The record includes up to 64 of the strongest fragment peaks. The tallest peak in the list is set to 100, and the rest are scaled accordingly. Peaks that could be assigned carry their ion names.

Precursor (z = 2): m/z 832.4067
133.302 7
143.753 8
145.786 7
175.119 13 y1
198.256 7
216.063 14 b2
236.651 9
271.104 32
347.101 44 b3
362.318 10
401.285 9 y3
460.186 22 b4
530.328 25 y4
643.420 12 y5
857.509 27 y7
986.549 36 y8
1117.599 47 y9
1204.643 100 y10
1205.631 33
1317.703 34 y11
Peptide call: (+43.01)-GDMLSMEDVLEILR
Estimated confidence: fairly high, 90%
Chemical formula: C69H118N18O25S2
Theoretical neutral mass: 1662.7957 Da
Observed mass: 1662.799 Da

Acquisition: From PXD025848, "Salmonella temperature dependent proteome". The sample originates from Salmonella enterica subsp. enterica serovar Typhimurium str. 14028S. Experimental condition: strain: 14028s (NCTC 12023); genotype: wild type; material: whole cell lysate; treatment: growth temperature 20 °C; medium: LB medium. Proteins were digested with trypsin. Spectra from Q Exactive.